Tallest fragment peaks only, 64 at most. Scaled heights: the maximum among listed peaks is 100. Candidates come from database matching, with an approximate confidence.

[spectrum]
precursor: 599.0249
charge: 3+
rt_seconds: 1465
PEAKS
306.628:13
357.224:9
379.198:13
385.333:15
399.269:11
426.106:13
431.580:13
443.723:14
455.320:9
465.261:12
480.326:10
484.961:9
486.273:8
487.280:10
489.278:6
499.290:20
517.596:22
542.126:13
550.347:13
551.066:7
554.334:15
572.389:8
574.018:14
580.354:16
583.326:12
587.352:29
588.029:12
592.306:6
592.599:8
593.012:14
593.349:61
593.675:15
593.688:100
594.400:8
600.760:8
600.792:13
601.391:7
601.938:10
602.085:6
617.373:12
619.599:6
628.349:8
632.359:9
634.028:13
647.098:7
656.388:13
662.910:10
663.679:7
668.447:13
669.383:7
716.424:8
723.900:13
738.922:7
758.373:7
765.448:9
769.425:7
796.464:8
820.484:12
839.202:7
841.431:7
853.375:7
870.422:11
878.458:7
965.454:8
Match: RTVDREELKPIRLLG
Certainty: highly likely, 90%
Mods: none
Monoisotopic mass: 1794.0476 Da
Mass error: +3.0 ppm
Intensity explained: 31%
Bonds covered: 6 of 14
Species: Mus musculus
Order not fixed by the main ion series: R1-V3, D4-R5, L8-K9, P10-I11, R12-G15
Peak identities: 593.688 [p-17^3+ M+1] | 593.349 [p-17^3+] | 593.012 [p-18^3+] | 443.723 [b7^2+] | 379.198 [b6^2+] | 668.447 [y6] | 357.224 [b3] | 455.320 [y8^2+] | 628.349 [b5] | 738.922 [b12-17^2+] | 669.383 [b11^2+]

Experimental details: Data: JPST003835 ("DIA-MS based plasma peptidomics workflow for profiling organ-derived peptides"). Origin (species): Mus musculus. Protease digestion: not performed. Measurements were performed with timsTOF HT as the instrument.